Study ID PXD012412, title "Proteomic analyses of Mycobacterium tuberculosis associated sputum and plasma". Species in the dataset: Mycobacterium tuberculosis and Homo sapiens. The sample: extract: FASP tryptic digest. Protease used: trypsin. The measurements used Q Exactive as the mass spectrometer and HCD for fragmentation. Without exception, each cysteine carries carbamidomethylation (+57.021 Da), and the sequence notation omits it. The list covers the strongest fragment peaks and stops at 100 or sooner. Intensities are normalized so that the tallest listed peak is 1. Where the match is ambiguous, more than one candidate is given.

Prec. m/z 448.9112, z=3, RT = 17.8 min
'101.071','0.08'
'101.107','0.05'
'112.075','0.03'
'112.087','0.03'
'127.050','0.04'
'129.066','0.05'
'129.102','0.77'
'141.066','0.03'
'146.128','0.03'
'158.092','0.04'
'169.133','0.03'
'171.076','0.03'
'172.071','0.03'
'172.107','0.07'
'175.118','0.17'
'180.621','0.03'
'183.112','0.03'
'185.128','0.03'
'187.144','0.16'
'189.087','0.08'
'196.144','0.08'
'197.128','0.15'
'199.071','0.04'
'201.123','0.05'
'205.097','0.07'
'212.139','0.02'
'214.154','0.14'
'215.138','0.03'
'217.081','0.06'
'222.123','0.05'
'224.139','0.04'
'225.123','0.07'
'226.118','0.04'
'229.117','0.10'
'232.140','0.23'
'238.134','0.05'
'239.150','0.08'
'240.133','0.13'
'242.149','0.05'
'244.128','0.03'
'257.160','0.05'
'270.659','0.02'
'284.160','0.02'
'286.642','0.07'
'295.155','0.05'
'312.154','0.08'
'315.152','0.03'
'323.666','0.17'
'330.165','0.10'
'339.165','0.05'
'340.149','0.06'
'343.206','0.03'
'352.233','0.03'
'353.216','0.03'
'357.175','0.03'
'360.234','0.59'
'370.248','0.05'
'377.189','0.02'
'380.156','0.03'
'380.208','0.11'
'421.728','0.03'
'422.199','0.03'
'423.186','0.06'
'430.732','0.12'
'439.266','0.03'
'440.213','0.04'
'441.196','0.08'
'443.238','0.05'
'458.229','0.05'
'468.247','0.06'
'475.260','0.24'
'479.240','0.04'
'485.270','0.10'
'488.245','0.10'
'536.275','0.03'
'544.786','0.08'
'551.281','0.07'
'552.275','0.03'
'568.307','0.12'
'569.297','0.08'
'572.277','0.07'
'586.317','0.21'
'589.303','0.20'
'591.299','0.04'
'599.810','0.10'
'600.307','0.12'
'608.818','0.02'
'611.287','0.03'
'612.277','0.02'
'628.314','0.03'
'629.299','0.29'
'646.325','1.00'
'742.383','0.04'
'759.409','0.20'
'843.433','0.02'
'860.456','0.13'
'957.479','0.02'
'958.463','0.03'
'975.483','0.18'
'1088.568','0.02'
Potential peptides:
#1 KQLDTLGNDKGR, probability 99%
Modifications: none
Molecular formula: C55H97N19O20
Monoisotopic mass: 1343.7157 Da
Protein: Keratin, type II cytoskeletal 4 (KRT4, P19013)
Residues: 197-208
Species: Homo sapiens
Neutral mass: 1343.712 Da
Ions assigned: 101.07 immonium Q, 101.11 a1, 112.09 immonium R-NH3, 158.09 y1-NH3, 172.07 int GN, 172.11 y3-NH3²⁺, 175.12 y1, 180.62 y3²⁺, 187.14 int TL-CO, 189.09 int DT-CO, 197.13 int TL-H2O, 199.07 int DT-H2O, 201.12 int LD-CO, 214.15 int QL-CO, 215.14 int TL, 217.08 int DT, 229.12 int LD, 232.14 y2, 238.13 y4²⁺, 239.15 b2-H2O, 240.13 b2-NH3, 242.15 int QL, 244.13 int DK, 257.16 b2, 286.64 y5-NH3²⁺, 295.16 y5²⁺, 312.15 int LDT-H2O, 315.15 y6-NH3²⁺, 323.67 y6²⁺, 330.17 int LDT, 343.21 y3-NH3, 352.23 b3-H2O, 353.22 b3-NH3, 357.18 int QLD, 360.23 y3, 370.25 b3, 380.21 y7²⁺, 421.73 y8-H2O²⁺, 430.73 y8²⁺, 443.24 parent-NH3³⁺, 468.25 b4-NH3, 475.26 y4, 479.24 y9-H2O²⁺, 485.27 b4, 488.25 y9²⁺, 536.28 y10-NH3²⁺, 544.79 y10²⁺, 568.31 b5-H2O, 569.30 b5-NH3, 572.28 y5-NH3, 586.32 b5, 589.30 y5, 599.81 y11-H2O²⁺, 600.31 y11-NH3²⁺, 608.82 y11²⁺, 628.31 y6-H2O, 629.30 y6-NH3, 646.33 y6, 742.38 y7-NH3, 759.41 y7, 843.43 y8-NH3, 860.46 y8, 957.48 y9-H2O, 958.46 y9-NH3, 975.48 y9, 1088.57 y10